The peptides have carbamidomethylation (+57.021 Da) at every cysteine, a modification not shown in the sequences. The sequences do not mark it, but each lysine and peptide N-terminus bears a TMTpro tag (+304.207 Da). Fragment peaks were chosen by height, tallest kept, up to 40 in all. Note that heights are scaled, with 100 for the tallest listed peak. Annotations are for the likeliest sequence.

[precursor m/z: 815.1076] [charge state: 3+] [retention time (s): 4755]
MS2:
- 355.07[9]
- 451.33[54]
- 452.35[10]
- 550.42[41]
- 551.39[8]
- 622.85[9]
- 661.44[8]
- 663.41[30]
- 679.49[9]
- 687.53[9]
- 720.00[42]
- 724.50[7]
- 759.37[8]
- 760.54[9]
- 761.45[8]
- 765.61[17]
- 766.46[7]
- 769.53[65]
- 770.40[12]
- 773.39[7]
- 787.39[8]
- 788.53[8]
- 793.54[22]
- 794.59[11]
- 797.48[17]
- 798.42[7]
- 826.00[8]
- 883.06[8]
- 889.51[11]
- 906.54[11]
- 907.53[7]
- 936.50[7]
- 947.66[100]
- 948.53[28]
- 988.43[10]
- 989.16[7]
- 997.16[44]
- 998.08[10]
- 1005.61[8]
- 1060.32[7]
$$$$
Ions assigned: 451.33 [y(1)], 550.42 [y(2)], 679.49 [y(3)], 793.54 [y(4)], 906.54 [y(5)], 663.41 [b(8)++], 720.00 [b(9)++], 769.53 [b(10)++], 826.00 [b(11)++], 883.06 [b(12)++], 947.66 [b(13)++], 997.16 [b(14)++], 661.44 [y(3)-H2O], 889.51 [y(5)-NH3], 760.54 [b(10)-H2O++], 452.35 [y(1) 13C], 551.39 [y(2) 13C], 794.59 [y(4) 13C], 907.53 [y(5) 13C]
Proposed peptide: EEM(ox)LQMQDIVLNEVK
Assignment confidence: 50%
Alternative assignments: EEMLQM(ox)QDIVLNEVK [35%]
Source protein: DNA polymerase beta (POLB, P06746); Protein positions: 153-167; Species: Homo sapiens; Precursor neutral mass: 2442.301 Da

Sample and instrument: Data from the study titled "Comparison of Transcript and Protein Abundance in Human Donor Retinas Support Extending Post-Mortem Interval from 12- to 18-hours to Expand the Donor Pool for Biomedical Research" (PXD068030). The analysed material came from Homo sapiens. Conditions of this sample: material: retina (macular punch inferior to fovea); mixed in multiplex: post-mortem interval 12 h and 18 h, 7 donors; fraction: high pH fraction 22% acetonitrile. Proteins were proteolysed with trypsin. Acquired on Orbitrap Eclipse with CID. Expect fragment mass errors of up to 0.5 m/z.